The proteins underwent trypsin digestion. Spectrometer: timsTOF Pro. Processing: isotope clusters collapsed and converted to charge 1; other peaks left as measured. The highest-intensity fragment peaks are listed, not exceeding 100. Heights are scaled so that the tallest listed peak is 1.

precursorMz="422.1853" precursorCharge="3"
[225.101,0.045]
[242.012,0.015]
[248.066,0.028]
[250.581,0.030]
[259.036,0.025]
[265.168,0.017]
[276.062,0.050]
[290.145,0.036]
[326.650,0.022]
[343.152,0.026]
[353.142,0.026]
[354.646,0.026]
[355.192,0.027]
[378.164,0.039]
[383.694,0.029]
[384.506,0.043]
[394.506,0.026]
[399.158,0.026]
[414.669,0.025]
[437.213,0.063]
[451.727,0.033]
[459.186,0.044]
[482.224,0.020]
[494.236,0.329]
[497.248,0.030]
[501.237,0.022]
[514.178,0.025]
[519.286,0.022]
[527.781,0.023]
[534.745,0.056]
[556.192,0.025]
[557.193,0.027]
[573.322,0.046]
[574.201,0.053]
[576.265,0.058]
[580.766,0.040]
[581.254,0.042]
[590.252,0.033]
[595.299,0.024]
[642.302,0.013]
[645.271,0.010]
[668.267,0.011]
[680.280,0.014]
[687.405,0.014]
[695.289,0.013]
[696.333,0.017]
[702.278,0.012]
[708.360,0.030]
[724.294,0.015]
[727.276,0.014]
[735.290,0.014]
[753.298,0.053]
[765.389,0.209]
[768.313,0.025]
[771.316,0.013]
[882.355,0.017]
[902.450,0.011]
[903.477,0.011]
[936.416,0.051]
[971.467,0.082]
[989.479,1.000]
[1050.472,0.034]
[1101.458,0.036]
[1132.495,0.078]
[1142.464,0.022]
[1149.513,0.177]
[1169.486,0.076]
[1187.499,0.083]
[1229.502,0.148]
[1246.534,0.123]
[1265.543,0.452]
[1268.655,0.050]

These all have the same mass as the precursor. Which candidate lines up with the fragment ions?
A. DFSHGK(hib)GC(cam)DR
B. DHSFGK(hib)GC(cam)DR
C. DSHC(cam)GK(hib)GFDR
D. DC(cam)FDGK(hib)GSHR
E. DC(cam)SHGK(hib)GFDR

E. b and y ions matched: 2 for A, 2 for B, 9 for C, 3 for D and 13 for E.

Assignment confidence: 90%
Ion assignments: y8 = 989.48, y4 = 494.24, y6 = 765.39, y9 = 1149.51, y8-H2O = 971.47, y9-NH3 = 1132.50, y3 = 437.21, b6-H2O = 753.30, b2 = 276.06, y2 = 290.15, y7++ = 451.73, b4++ = 250.58, y5 = 708.36, a2 = 248.07, b7++ = 414.67, b6 = 771.32, y7 = 902.45